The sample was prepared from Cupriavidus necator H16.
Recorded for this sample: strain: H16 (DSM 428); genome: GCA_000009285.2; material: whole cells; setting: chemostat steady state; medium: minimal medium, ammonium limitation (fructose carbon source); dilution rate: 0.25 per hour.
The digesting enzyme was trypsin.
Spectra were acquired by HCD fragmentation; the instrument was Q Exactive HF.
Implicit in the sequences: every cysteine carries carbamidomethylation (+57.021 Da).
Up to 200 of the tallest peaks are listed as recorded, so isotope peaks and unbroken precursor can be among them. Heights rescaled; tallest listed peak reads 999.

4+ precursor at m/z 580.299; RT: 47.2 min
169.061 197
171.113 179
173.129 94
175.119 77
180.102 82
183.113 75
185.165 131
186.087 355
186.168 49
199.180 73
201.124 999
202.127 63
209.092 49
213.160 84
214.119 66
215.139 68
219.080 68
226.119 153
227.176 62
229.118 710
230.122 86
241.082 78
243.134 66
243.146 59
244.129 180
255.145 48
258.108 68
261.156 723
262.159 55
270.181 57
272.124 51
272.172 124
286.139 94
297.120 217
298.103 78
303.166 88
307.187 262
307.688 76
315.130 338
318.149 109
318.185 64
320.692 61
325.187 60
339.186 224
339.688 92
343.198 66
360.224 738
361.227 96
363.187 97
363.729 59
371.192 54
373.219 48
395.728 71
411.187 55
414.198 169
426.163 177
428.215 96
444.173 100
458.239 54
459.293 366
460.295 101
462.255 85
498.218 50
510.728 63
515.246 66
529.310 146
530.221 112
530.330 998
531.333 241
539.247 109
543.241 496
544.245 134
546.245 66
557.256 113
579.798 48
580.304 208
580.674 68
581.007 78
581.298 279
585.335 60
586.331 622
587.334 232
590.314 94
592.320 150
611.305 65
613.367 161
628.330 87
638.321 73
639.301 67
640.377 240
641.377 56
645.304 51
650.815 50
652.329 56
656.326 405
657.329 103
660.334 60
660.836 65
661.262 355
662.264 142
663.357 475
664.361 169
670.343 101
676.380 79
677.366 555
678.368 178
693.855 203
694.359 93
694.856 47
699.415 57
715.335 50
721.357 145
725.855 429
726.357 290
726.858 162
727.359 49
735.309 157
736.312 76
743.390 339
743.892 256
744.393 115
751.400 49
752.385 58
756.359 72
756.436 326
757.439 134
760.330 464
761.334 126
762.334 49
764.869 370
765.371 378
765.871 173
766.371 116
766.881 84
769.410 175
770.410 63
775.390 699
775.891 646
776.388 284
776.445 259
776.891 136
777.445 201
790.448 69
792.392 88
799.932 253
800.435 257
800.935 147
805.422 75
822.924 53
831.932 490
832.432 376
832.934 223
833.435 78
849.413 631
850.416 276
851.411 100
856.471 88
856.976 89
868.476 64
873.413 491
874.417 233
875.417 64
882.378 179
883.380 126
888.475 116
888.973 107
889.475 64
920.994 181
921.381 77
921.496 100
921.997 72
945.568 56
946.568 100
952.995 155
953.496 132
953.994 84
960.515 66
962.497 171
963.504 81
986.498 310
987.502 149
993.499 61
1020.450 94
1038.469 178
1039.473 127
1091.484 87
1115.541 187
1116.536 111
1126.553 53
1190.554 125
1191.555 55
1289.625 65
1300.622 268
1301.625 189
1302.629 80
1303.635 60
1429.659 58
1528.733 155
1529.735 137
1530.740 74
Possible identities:
- VEGQELLVMREEDIM[+15.9949]AVVNK (99%)
Modifications: oxidation on M15 | Formula: C98H168N26O34S2 | Calculated mass: 2317.1658 Da | Backbone bonds with an ion: 14 of 19 | Source protein: Co-chaperonin GroES (groES, Q0KDR8) | Taxon: Cupriavidus necator | Observed mass: 2317.167 Da | Stretches of unproven order: V1-E2, R10-D13, N19-K20
Annotated peaks: int AV (171.113); int LV-CO (185.165); int GQ (186.087); int LL-CO (199.180); a2 (201.124); a2 M+1 (202.127); int LV (213.160); int VN (214.119); int EL-CO (215.139); int M[+15.9949]A (219.080); int LL (227.176); b2 (229.118); b2 M+1 (230.122); int EL (243.134); y2-H2O (243.146); y2-NH3 (244.129); int QE (258.108); y2 (261.156); y2 M+1 (262.159); int AVV (270.181); b3 (286.139); int EGQ-H2O (297.120); y6-CH4SO^2 (307.187); y6-CH4SO^2 M+1 (307.688); int EGQ (315.130); int M[+15.9949]AV (318.149); y6^2 (339.186); y6^2 M+1 (339.688); y3-NH3 (343.198); y3 (360.224); y3 M+1 (361.227); y7-CH4SO^2 (363.729); int QEL (371.192); y7^2 (395.728); b4 (414.198); int GQEL (428.215); int EGQE (444.173); y4 (459.293); y4 M+1 (460.295); a5 (515.246); int REED (530.221); y5 (530.330); y5 M+1 (531.333); b5 (543.241); b5 M+1 (544.245); y6-CH4SO (613.367); a6 (628.330); b6-H2O (638.321); b6-NH3 (639.301); b6 (656.326); b6 M+1 (657.329); y11^2 (660.334); y11^2 M+1 (660.836); y6 (677.366); y6 M+1 (678.368); y12-CH4SO^2 (693.855); y12-CH4SO^2 M+1 (694.359); y12-CH4SO^2 M+2 (694.856); y12^2 (725.855); y12^2 M+1 (726.357); y12^2 M+2 (726.858); y12^2 M+3 (727.359); y13-CH4SO^2 (743.390); y13-CH4SO^2 M+1 (743.892); y13-CH4SO^2 M+2 (744.393); b7-H2O (751.400); b7-NH3 (752.385); b13-NH3^2 (756.359); b13^2 (764.869); b13^2 M+1 (765.371); b13^2 M+2 (765.871); b13^2 M+3 (766.371); b7 (769.410); b7 M+1 (770.410); y13^2 (775.390); y13^2 M+1 (775.891); y13^2 M+2 (776.388); y13^2 M+3 (776.891); y7 (790.448); y14-CH4SO^2 (799.932); y14-CH4SO^2 M+1 (800.435); y14-CH4SO^2 M+2 (800.935); y14-H2O^2 (822.924); y14^2 (831.932); y14^2 M+1 (832.432); y14^2 M+2 (832.934); y14^2 M+3 (833.435); y15-CH4SO^2 (856.471); y15-CH4SO^2 M+1 (856.976); b8 (868.476); y15^2 (888.475); y15^2 M+1 (888.973); y15^2 M+2 (889.475); y16-CH4SO^2 (920.994); y16-CH4SO^2 M+1 (921.496); y16-CH4SO^2 M+2 (921.997); y16^2 (952.995); y16^2 M+1 (953.496); y16^2 M+2 (953.994); b13 (1528.733); b13 M+1 (1529.735); b13 M+2 (1530.740)
Likely co-fragmented peptide: GGHINLAILGAMQVSEK [z=3] - y3 (363.187); y4 (462.255); y5 (590.314); b6 (592.320); b7 (663.357); y6 (721.357); b8 (776.445); y7 (792.392); y8 (849.413); y9 (962.497)